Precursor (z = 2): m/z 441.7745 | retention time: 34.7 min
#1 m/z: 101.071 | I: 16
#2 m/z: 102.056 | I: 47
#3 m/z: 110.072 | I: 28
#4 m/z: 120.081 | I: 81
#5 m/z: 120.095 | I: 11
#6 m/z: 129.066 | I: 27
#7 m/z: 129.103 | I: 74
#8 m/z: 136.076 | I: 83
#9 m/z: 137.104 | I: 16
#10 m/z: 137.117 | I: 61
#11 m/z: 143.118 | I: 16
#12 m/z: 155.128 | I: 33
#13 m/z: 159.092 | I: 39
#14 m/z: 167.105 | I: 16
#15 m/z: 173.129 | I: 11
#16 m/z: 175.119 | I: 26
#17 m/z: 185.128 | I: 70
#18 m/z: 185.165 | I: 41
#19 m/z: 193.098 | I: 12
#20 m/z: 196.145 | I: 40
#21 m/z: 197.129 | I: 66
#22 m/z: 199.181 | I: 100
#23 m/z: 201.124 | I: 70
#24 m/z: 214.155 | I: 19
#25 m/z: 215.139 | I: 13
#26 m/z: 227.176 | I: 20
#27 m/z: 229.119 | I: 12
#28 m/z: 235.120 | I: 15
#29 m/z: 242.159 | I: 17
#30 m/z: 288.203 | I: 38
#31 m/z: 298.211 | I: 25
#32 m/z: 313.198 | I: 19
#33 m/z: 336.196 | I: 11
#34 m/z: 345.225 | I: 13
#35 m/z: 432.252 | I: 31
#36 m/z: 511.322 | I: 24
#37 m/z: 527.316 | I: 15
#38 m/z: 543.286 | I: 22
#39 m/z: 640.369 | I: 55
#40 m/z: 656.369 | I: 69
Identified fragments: 199.181 (a2+) | 656.369 (y6+) | 137.117 (y1-H2O+) | 102.056 (Imm-E) | 155.128 (y1+) | 543.286 (y5+) | 227.176 (b2+) | 313.198 (y3+) | 242.159 (y2+)
Call: LILTEASK(+8) (0.50); alternatively IILTEASK(+8) (0.50)

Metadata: Conditions of this sample: organism: Homo sapiens; hepatitis C virus; strain: Huh7.5; material: cell lysate streptavidin pull-down; extract: biotinylated proteins, streptavidin enrichment, in-gel trypsin digest. The protein sample was treated with trypsin for digestion. Spectra were acquired by HCD fragmentation; the instrument was Q Exactive.